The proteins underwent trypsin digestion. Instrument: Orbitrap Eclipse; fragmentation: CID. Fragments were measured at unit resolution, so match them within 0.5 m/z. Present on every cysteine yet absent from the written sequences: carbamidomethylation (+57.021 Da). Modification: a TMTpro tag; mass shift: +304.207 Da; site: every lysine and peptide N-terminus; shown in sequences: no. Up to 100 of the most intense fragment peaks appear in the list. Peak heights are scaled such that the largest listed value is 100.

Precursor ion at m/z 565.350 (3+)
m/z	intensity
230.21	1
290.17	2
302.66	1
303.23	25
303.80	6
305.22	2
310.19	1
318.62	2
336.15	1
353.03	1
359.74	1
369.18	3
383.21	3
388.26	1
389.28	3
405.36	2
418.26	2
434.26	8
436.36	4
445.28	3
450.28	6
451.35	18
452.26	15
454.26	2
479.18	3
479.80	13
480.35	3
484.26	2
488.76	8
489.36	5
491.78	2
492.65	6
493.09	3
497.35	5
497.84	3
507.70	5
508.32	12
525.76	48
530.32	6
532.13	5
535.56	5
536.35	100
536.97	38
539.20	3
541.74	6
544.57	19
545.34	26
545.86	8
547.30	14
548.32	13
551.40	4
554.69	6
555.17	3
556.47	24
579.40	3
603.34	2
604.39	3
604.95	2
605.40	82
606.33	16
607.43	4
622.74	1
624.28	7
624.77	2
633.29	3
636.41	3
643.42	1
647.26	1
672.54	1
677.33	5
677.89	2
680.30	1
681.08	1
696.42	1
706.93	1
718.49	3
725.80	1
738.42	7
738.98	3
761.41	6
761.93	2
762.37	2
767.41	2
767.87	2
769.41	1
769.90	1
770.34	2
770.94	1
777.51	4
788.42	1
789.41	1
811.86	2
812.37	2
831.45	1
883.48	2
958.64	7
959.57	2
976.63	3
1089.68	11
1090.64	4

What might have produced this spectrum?
GLLETASLPGK
Certainty: good, 95%

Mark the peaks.
303.23 (y3^2) | 451.35 (y1) | 479.80 (b7-H2O^2) | 508.32 (y2) | 536.35 (b8-H2O^2) | 605.40 (y3) | 606.33 (y3 13C) | 718.49 (y4) | 976.63 (b7) | 1089.68 (b8) | 1090.64 (b8 13C)

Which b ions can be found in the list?
b7 and b8.

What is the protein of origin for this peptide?
DNA gyrase subunit B (gyrB, A0A291QCA5), residues 445 to 455.

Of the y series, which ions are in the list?
y1, y2, y3 and y4.